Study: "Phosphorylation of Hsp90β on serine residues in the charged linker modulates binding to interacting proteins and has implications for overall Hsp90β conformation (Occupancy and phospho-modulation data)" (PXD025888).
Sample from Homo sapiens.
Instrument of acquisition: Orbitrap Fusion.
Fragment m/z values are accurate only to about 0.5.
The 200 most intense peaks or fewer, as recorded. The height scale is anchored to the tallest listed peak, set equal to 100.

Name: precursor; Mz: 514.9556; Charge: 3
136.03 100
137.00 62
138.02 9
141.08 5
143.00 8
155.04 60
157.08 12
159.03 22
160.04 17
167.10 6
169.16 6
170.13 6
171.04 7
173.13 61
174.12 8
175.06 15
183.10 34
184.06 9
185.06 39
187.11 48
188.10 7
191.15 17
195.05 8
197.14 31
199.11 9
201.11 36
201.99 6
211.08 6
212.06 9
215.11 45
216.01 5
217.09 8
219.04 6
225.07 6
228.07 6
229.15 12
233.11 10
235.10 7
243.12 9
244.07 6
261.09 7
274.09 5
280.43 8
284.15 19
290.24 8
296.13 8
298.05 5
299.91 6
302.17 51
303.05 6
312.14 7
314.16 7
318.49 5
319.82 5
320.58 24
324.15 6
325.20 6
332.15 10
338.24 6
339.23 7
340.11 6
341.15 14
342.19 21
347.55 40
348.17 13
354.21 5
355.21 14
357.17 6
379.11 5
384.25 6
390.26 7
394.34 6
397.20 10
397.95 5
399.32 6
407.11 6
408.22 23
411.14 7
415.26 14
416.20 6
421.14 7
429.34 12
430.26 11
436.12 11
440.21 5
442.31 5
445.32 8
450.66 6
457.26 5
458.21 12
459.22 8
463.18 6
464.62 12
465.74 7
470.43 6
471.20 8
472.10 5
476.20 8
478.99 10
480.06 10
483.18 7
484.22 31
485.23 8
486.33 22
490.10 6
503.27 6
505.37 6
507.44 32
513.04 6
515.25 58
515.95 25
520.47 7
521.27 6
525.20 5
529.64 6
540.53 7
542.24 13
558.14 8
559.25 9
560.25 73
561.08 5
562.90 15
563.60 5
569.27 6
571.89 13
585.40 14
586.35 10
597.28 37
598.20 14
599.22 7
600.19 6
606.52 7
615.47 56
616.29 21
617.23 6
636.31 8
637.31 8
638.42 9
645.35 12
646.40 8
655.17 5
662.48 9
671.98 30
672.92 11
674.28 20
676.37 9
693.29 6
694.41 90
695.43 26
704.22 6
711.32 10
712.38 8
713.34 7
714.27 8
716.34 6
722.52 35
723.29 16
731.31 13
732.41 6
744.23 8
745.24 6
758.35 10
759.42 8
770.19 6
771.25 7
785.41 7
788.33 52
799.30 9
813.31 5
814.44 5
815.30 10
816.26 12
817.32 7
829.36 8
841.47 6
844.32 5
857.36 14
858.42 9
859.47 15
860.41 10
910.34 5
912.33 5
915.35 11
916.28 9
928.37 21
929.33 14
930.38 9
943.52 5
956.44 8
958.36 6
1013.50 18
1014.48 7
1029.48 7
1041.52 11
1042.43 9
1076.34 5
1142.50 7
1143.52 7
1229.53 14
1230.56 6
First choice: VTLSEGPHHVALFK[Label:13C(6)15N(2)] (almost certain)
Chemical formula: C65[13C]6H111N17[15N]2O19 | Calculated mass: 1541.8446 Da | Mass error: +0.3 ppm | Bonds covered: 11 of 13 | Source protein: Dynamin-like GTPase OPA1, mitochondrial (OPA1, O60313) | Position in protein: 329-342 | Species: Homo sapiens | Measured neutral mass: 1541.845 Da
Fragment assignments: 155.04 -> y1, 173.13 -> a2, 183.10 -> b2-H2O, 201.11 -> b2, 302.17 -> y2, 314.16 -> b3, 415.26 -> y3, 478.99 -> y8++, 486.33 -> y4, 507.44 -> y9++, 571.89 -> y10++, 585.40 -> y5, 615.47 -> y11++, 671.98 -> y12++, 722.52 -> y6 or y13++, 859.47 -> y7, 860.41 -> y7 isotope, 956.44 -> y8, 958.36 -> b9, 1013.50 -> y9, 1014.48 -> y9 isotope, 1142.50 -> y10, 1143.52 -> y10 isotope, 1229.53 -> y11, 1230.56 -> y11 isotope